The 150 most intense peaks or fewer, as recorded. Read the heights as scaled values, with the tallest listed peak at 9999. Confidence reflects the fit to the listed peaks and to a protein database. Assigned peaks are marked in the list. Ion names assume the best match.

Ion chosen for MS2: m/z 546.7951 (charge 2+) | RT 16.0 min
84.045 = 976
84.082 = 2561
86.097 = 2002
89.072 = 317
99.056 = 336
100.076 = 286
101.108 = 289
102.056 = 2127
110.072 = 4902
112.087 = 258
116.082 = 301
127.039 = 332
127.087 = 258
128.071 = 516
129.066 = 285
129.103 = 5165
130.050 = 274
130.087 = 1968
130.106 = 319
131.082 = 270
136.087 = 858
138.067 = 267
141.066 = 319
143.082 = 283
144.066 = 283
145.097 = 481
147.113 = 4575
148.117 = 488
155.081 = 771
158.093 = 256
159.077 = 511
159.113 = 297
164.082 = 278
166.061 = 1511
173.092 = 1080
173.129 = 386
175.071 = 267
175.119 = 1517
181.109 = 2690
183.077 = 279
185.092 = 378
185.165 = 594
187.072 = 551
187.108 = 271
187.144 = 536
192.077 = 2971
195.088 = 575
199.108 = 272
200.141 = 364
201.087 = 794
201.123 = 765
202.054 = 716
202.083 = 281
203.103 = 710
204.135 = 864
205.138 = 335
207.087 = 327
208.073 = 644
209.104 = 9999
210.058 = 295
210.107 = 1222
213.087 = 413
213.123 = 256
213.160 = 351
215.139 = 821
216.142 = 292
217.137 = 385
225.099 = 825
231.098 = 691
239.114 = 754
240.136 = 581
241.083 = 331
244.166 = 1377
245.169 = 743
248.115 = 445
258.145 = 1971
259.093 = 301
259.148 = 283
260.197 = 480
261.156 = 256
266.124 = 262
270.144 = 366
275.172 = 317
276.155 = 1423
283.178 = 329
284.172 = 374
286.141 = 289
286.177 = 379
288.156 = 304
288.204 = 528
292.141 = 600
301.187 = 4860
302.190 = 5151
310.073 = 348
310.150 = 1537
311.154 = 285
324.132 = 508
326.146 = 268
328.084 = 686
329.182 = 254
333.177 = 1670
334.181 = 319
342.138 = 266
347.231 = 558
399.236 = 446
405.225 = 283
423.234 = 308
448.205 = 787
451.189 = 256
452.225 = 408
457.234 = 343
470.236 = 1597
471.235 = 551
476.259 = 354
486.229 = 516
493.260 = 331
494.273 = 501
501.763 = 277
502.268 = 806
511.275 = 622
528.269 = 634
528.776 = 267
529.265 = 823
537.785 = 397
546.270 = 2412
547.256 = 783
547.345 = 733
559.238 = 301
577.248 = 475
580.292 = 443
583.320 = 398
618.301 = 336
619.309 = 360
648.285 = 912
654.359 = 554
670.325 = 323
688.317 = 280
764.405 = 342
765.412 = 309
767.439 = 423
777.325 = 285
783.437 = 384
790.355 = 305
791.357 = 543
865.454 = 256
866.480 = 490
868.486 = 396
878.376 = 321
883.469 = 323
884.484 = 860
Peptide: unknown

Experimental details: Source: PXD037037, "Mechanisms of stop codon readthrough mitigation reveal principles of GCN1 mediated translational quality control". The study covers Caenorhabditis elegans and Homo sapiens. The proteins had been digested by trypsin. Fragmentation: HCD; instrument: Q Exactive HF.